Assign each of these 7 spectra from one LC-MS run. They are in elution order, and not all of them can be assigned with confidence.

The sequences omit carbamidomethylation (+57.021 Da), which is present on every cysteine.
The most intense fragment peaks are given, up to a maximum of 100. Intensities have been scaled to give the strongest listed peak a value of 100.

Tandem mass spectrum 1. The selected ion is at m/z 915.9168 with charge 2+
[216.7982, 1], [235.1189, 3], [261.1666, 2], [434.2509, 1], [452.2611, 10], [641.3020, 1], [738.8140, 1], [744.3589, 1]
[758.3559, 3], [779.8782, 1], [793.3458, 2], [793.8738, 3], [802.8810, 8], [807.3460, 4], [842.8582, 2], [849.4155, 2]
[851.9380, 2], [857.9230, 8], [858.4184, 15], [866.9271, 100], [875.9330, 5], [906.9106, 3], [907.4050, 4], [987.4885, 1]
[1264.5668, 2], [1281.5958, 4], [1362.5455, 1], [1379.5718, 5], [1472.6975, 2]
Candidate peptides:
* RS[+79.9663]SNYRAYATEPHAK (prob. 45%)
* RSS[+79.9663]NYRAYATEPHAK (prob. 45%)
Fragment ions under the best match: y4 = 452.2611, y9 = 987.4885, b11 = 1379.5718, b12^2 = 738.8140, b13^2 = 807.3460, b14^2 = 842.8582, y4-H2O = 434.2509, b11-H3PO4 = 1281.5958, b11-NH3 = 1362.5455, b11-H3PO4^2 = 641.3020, b13-H3PO4^2 = 758.3559, b14-H3PO4^2 = 793.8738, prec-H3PO4^2 = 866.9271, prec-H2O^2 = 906.9106, prec-NH3^2 = 907.4050, internal PH = 235.1189

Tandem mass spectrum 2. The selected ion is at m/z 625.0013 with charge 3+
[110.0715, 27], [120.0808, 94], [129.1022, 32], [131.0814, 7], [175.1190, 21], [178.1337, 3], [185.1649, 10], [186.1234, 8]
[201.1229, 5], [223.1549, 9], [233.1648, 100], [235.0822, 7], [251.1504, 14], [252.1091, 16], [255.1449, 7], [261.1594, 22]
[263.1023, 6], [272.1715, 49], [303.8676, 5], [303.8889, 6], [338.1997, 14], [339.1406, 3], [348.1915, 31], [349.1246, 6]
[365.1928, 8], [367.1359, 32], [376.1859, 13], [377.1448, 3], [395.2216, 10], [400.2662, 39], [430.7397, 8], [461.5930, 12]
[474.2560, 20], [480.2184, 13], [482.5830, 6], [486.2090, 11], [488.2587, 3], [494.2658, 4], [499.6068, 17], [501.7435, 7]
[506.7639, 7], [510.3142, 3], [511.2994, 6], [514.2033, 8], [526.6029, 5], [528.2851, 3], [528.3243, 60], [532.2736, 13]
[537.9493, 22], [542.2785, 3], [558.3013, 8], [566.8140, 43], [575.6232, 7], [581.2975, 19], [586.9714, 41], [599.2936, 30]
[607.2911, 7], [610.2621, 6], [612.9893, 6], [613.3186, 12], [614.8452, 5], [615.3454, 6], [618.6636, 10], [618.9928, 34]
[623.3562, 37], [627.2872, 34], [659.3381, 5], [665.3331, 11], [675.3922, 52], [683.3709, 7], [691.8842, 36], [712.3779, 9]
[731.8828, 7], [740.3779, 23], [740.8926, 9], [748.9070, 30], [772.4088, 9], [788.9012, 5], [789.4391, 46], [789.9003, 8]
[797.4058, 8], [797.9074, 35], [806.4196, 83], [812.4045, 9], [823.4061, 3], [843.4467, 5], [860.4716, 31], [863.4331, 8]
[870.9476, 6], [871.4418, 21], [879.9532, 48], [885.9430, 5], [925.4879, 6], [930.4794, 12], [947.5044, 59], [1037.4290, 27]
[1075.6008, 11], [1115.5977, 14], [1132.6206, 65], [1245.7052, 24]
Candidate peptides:
* LFDNHLGKSANFQKPR via the M+1 peak (prob. 99%)
Theoretical neutral mass: 1870.9802 Da
Fragment ions: y1 = 175.1190, y2 = 272.1715, y3 = 400.2662, y4 = 528.3243, y5 = 675.3922, y5^2 = 338.1997, y6 = 789.4391, y6^2 = 395.2216, y7 = 860.4716, y7^2 = 430.7397, y8 = 947.5044, y8^2 = 474.2560, y9 = 1075.6008, y10 = 1132.6206, y10^2 = 566.8140, y11 = 1245.7052, y11^2 = 623.3562, y12^2 = 691.8842, y13^2 = 748.9070, y13^3 = 499.6068, y14^2 = 806.4196, y14^3 = 537.9493, y15^2 = 879.9532, y15^3 = 586.9714, b2 = 261.1594, b3 = 376.1859, b5 = 627.2872, b6 = 740.3779, b8 = 925.4879, b9^2 = 506.7639, b10^2 = 542.2785, y2-NH3 = 255.1449, y4-H2O = 510.3142, y4-NH3 = 511.2994, y6-NH3 = 772.4088, y7-NH3 = 843.4467, y8-NH3 = 930.4794, y10-NH3 = 1115.5977, y10-NH3^2 = 558.3013, y11-NH3^2 = 614.8452, y12-NH3^2 = 683.3709, y14-NH3^2 = 797.9074, y15-H2O^2 = 870.9476, y15-NH3^2 = 871.4418, b5-NH3 = 610.2621, a2 = 233.1648, a3 = 348.1915, a5 = 599.2936, a6 = 712.3779, prec-H2O^3 = 618.6636, prec-NH3^3 = 618.9928, internal GK = 186.1234, internal HL-CO = 223.1549, internal HL = 251.1504, internal NH = 252.1091, internal FD = 263.1023, internal NHL = 365.1928, internal DNH = 367.1359, internal FDN = 377.1448, internal DNHL = 480.2184, internal FDNH = 514.2033, Imm-H = 110.0715, Imm-F = 120.0808, y11-NH3^2 13C = 615.3454

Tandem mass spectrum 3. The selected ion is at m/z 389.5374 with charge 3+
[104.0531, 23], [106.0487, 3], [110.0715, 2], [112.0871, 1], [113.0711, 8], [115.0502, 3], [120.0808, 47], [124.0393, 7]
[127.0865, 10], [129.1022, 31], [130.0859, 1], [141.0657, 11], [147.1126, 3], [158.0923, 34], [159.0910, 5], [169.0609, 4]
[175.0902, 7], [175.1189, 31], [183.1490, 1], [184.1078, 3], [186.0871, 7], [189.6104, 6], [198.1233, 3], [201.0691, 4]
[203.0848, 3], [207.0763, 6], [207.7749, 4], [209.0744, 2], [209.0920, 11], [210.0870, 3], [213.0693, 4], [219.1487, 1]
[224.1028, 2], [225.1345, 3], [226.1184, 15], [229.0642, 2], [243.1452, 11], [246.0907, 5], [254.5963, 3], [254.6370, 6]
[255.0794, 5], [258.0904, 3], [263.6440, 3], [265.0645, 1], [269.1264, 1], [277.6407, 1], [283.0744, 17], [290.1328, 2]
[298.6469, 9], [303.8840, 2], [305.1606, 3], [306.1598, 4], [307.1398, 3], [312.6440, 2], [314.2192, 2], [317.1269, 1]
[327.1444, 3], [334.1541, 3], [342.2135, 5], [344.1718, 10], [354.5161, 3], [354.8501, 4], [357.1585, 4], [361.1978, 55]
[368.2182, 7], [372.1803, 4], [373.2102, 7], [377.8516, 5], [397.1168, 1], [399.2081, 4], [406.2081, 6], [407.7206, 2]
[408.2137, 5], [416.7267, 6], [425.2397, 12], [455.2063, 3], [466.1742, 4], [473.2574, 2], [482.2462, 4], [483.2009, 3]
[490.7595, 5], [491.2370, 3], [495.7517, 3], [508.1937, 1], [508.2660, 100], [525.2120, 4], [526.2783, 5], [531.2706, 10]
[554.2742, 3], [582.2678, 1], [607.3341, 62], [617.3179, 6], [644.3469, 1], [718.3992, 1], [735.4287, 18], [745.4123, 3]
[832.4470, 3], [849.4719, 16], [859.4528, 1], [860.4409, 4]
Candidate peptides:
* NAMNKVFWR via the M+1 peak (prob. 99%)
Theoretical neutral mass: 1164.5862 Da
Fragment ions: y1 = 175.1189, y2 = 361.1978, y3 = 508.2660, y3^2 = 254.6370, y4 = 607.3341, y5 = 735.4287, y5^2 = 368.2182, y6 = 849.4719, y6^2 = 425.2397, y7^2 = 490.7595, y8^2 = 526.2783, b2 = 186.0871, b3 = 317.1269, y2-NH3 = 344.1718, y3-NH3 = 491.2370, y5-NH3 = 718.3992, y6-NH3 = 832.4470, y6-NH3^2 = 416.7267, y7-NH3^2 = 482.2462, b2-NH3 = 169.0609, a2 = 158.0923, internal AM-CO = 175.0902, internal AM = 203.0848, internal NK = 243.1452, internal MN = 246.0907, internal FW-CO = 306.1598, internal FW = 334.1541, internal NKV = 342.2135, Imm-M = 104.0531, Imm-R-NH3 = 112.0871, Imm-F = 120.0808, Imm-W = 159.0910

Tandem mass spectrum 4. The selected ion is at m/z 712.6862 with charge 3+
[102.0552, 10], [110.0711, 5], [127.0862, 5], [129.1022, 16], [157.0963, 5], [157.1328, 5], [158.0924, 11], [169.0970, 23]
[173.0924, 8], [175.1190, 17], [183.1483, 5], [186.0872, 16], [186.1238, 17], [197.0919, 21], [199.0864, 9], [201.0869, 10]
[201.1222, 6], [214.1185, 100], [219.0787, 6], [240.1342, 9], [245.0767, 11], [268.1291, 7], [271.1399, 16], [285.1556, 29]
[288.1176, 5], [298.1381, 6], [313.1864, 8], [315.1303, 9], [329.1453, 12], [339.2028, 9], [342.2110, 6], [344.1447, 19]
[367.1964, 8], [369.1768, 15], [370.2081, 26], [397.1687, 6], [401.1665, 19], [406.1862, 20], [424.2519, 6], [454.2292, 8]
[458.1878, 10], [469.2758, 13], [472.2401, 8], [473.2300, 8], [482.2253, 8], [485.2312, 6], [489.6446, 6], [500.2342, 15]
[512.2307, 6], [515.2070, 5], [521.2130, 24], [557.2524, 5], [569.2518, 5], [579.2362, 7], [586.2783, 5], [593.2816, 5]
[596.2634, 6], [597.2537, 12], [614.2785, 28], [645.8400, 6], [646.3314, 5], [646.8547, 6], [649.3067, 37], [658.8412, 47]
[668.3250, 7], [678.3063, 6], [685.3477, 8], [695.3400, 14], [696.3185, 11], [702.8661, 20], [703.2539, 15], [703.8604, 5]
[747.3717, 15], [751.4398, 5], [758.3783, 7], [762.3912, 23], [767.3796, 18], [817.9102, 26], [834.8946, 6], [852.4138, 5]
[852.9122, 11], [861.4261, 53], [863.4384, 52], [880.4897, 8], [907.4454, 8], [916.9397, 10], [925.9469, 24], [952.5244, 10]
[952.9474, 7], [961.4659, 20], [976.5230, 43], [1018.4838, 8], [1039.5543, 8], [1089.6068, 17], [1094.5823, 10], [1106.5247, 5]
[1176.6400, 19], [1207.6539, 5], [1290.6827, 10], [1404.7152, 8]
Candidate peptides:
* VNAESTENNSLLTIKDACR via the M+1 peak (prob. 99%)
Theoretical neutral mass: 2134.0324 Da
Fragment ions: y1 = 175.1190, y3 = 406.1862, y4 = 521.2130, y5 = 649.3067, y6 = 762.3912, y7 = 863.4384, y8 = 976.5230, y9 = 1089.6068, y10 = 1176.6400, y11 = 1290.6827, y11^2 = 645.8400, y12 = 1404.7152, y12^2 = 702.8661, y13^2 = 767.3796, y14^2 = 817.9102, y15^2 = 861.4261, y16^2 = 925.9469, y17^2 = 961.4659, y18^2 = 1018.4838, b2 = 214.1185, b3 = 285.1556, y1-NH3 = 158.0924, y13-H2O^2 = 758.3783, y15-H2O^2 = 852.4138, y15-NH3^2 = 852.9122, y16-H2O^2 = 916.9397, y17-NH3^2 = 952.9474, b2-NH3 = 197.0919, b3-NH3 = 268.1291, b4-NH3 = 397.1687, a2 = 186.1238, internal AE-CO = 173.0924, internal NA = 186.0872, internal AE = 201.0869, internal SL = 201.1222, internal AES = 288.1176, internal NAE = 315.1303, Imm-E = 102.0552

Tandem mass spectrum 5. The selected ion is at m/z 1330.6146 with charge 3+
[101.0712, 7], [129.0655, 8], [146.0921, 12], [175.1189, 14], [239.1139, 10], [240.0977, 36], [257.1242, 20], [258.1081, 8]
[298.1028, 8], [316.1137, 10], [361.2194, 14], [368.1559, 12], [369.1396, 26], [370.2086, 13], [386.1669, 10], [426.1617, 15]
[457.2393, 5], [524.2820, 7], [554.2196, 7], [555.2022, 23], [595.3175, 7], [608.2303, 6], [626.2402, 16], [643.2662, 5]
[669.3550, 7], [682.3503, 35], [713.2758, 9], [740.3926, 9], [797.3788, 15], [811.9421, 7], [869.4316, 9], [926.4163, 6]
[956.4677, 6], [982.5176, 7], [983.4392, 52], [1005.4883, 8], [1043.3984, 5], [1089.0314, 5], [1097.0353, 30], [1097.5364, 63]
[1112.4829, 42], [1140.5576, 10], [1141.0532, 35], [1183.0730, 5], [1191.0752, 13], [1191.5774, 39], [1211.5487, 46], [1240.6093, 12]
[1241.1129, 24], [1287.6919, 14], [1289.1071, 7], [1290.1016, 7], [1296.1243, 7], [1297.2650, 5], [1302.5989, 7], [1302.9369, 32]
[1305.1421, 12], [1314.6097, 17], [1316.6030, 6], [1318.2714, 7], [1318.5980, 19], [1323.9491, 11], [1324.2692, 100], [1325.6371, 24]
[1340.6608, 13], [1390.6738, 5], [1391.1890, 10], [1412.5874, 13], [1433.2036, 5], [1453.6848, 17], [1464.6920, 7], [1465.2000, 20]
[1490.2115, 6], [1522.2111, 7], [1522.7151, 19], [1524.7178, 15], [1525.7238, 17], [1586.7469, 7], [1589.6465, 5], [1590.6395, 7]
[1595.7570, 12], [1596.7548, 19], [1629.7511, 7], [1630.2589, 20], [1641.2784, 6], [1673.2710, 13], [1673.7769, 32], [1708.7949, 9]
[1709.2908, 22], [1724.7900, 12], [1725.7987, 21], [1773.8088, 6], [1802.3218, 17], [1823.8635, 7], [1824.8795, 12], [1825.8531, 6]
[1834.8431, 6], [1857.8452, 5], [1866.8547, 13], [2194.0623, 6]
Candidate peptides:
* QQEGEASSQDM[+15.9949]TAQ[+0.9840]VTSPSGKVEAAEIVEGEDSAYSVR via the M+2 peak (prob. 90%)
Theoretical neutral mass: 3986.7811 Da
Fragment ions: y1 = 175.1189, y3 = 361.2194, y4 = 524.2820, y5 = 595.3175, y6 = 682.3503, y7 = 797.3788, y8 = 926.4163, y9 = 983.4392, y10 = 1112.4829, y11 = 1211.5487, y13 = 1453.6848, y14 = 1524.7178, y15 = 1595.7570, y16 = 1724.7900, y17 = 1823.8635, y21^2 = 1097.0353, y22^2 = 1140.5576, y23^2 = 1191.0752, y24^2 = 1240.6093, y25^2 = 1305.1421, y26^2 = 1340.6608, y27^2 = 1391.1890, y28^2 = 1464.6920, y29^2 = 1522.2111, y31^2 = 1629.7511, y32^2 = 1673.2710, y33^2 = 1708.7949, b2 = 257.1242, b3 = 386.1669, b6 = 643.2662, y25-H2O^2 = 1296.1243, y29-CH4SO^2 = 1490.2115, y32-CH4SO^2 = 1641.2784, y36-NH3^2 = 1857.8452, b2-H2O = 239.1139, b2-NH3 = 240.0977, b3-H2O = 368.1559, b3-NH3 = 369.1396, b4-NH3 = 426.1617, b5-H2O = 554.2196, b5-NH3 = 555.2022, b6-NH3 = 626.2402, b7-NH3 = 713.2758, b10-NH3 = 1043.3984, b15-H2O = 1589.6465, b15-NH3 = 1590.6395, a1 = 101.0712, prec-NH3^3 = 1324.2692, internal QE = 258.1081, internal EGE-H2O = 298.1028, internal EGE = 316.1137, internal PSGK = 370.2086, y21^2 13C = 1097.5364, y22^2 13C = 1141.0532, y23^2 13C = 1191.5774, y24^2 13C = 1241.1129, y28^2 13C = 1465.2000, y29^2 13C = 1522.7151, y14 13C = 1525.7238, y15 13C = 1596.7548, y31^2 13C = 1630.2589, y32^2 13C = 1673.7769, y33^2 13C = 1709.2908, y16 13C = 1725.7987, y17 13C = 1824.8795

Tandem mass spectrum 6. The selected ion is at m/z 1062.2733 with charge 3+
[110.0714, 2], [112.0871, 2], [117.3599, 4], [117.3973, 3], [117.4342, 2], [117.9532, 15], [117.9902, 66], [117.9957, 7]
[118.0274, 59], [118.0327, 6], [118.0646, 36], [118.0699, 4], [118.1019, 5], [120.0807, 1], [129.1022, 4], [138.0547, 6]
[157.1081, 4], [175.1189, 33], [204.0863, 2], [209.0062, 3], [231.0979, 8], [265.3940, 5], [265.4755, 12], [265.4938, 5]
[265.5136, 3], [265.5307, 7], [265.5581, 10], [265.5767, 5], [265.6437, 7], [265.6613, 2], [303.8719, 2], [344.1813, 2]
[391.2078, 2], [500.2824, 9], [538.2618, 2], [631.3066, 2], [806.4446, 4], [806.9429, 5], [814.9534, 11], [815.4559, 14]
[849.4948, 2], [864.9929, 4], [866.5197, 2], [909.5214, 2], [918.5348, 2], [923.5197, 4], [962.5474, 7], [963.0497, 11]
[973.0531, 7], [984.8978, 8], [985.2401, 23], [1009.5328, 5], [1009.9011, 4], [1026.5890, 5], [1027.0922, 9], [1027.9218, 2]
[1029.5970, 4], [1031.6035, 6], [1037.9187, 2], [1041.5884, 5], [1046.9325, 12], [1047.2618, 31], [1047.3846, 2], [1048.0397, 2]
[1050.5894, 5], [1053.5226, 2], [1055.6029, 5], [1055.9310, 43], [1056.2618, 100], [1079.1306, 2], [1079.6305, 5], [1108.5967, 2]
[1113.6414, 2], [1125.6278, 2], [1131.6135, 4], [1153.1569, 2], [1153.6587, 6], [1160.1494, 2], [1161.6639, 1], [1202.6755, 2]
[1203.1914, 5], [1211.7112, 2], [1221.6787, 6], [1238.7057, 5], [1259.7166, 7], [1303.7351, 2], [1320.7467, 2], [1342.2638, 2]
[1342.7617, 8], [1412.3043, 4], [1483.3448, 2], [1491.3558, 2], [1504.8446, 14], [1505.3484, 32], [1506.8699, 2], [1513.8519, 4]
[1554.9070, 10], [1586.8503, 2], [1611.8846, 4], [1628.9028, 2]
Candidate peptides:
* TELSFALVNRKPVVPGHVLVCPLRPVER via the M+2 peak (prob. 90%)
Theoretical neutral mass: 3181.7910 Da
Fragment ions: y1 = 175.1189, y4 = 500.2824, y7 = 866.5197, y9 = 1125.6278, y10 = 1238.7057, y14 = 1628.9028, y14^2 = 814.9534, y17^2 = 962.5474, y18^2 = 1026.5890, y20^2 = 1161.6639, y27^3 = 1027.9218, b2 = 231.0979, b3 = 344.1813, b10 = 1131.6135, b11 = 1259.7166, b14 = 1554.9070, b17^2 = 923.5197, b18^2 = 973.0531, b19^2 = 1029.5970, b20^2 = 1079.1306, b24^2 = 1342.2638, b27^2 = 1504.8446, y1-H2O = 157.1081, y7-NH3 = 849.4948, y8-NH3 = 1009.5328, y9-NH3 = 1108.5967, y10-NH3 = 1221.6787, y11-NH3 = 1320.7467, y13-H2O = 1513.8519, y14-NH3 = 1611.8846, y14-NH3^2 = 806.4446, y20-NH3^2 = 1153.1569, b6-H2O = 631.3066, prec-H2O^3 = 1055.6029, prec-NH3^3 = 1055.9310, internal VPGH = 391.2078, Imm-H = 110.0714, Imm-R-NH3 = 112.0871, Imm-F = 120.0807, y14-NH3^2 13C = 806.9429, y14^2 13C = 815.4559, y17^2 13C = 963.0497, y18^2 13C = 1027.0922, prec-NH3^3 13C = 1056.2618, b20^2 13C = 1079.6305, y20-NH3^2 13C = 1153.6587, b24^2 13C = 1342.7617, b27^2 13C = 1505.3484

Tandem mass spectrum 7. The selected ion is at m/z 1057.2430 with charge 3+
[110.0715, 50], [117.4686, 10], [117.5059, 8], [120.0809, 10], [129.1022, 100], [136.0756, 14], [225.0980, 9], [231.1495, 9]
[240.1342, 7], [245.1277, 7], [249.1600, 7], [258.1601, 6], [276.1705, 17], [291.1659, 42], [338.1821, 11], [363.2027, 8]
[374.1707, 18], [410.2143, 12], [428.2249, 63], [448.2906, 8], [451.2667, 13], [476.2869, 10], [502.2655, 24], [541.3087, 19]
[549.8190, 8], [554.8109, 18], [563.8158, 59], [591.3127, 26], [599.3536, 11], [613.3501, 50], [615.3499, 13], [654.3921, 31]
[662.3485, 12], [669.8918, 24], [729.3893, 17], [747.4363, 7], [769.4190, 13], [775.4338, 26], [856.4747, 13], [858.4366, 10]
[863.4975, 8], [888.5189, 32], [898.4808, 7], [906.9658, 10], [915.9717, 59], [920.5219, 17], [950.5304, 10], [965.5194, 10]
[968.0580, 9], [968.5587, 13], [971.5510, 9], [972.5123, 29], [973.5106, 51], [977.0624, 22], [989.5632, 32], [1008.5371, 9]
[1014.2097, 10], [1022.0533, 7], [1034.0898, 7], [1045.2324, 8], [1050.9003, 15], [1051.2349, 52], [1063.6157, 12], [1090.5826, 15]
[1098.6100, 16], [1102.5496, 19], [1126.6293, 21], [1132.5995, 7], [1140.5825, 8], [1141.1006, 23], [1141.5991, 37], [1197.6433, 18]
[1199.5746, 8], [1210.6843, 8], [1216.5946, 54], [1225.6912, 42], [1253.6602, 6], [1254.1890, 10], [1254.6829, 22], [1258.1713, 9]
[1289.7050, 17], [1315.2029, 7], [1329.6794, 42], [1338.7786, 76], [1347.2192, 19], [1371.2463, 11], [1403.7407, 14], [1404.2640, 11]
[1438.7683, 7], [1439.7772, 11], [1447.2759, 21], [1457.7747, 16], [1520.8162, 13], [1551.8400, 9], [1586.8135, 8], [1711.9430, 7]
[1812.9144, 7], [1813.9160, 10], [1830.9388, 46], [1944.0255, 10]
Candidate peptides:
* KFSLDALITHVLPFEKINEGFDLLHSGK via the M+1 peak (prob. 99%)
Theoretical neutral mass: 3167.7019 Da
Fragment ions: y3 = 291.1659, y4 = 428.2249, y5 = 541.3087, y6 = 654.3921, y7 = 769.4190, y9 = 973.5106, y10 = 1102.5496, y11 = 1216.5946, y12 = 1329.6794, y13 = 1457.7747, y13^2 = 729.3893, y14 = 1586.8135, y16 = 1830.9388, y16^2 = 915.9717, y17 = 1944.0255, y17^2 = 972.5123, y18^2 = 1022.0533, y19^2 = 1090.5826, y20^2 = 1141.1006, y21^2 = 1197.6433, y22^2 = 1254.1890, y23^2 = 1289.7050, y24^2 = 1347.2192, y26^2 = 1447.2759, y27^2 = 1520.8162, y27^3 = 1014.2097, b2 = 276.1705, b3 = 363.2027, b4 = 476.2869, b5 = 591.3127, b6 = 662.3485, b7 = 775.4338, b8 = 888.5189, b9 = 989.5632, b10 = 1126.6293, b10^2 = 563.8158, b11 = 1225.6912, b11^2 = 613.3501, b12 = 1338.7786, b12^2 = 669.8918, b15 = 1711.9430, b15^2 = 856.4747, b16^2 = 920.5219, b17^2 = 977.0624, b18^2 = 1034.0898, b19^2 = 1098.6100, b22^2 = 1258.1713, b24^2 = 1371.2463, b25^2 = 1439.7772, y1-H2O = 129.1022, y4-H2O = 410.2143, y8-H2O = 898.4808, y11-NH3 = 1199.5746, y15-H2O^2 = 858.4366, y16-H2O = 1812.9144, y16-NH3 = 1813.9160, y16-H2O^2 = 906.9658, y26-NH3^2 = 1438.7683, b2-H2O = 258.1601, b9-H2O = 971.5510, b10-H2O^2 = 554.8109, b17-H2O^2 = 968.0580, b17-NH3^2 = 968.5587, a4 = 448.2906, a7 = 747.4363, prec-H2O^3 = 1050.9003, prec-NH3^3 = 1051.2349, internal HS = 225.0980, internal PF = 245.1277, internal THV = 338.1821, internal PFE = 374.1707, internal ITHV = 451.2667, internal PFEK = 502.2655, internal PFEKI = 615.3499, Imm-H = 110.0715, Imm-F = 120.0809, y20^2 13C = 1141.5991, y22^2 13C = 1254.6829

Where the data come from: The material is from Homo sapiens. Experimental condition: material: right atrium biopsy; clinical group: mitral valve regurgitation; fraction: 6. Protein cleavage by trypsin. The mass spectrometer used was Q Exactive, with HCD as the fragmentation method.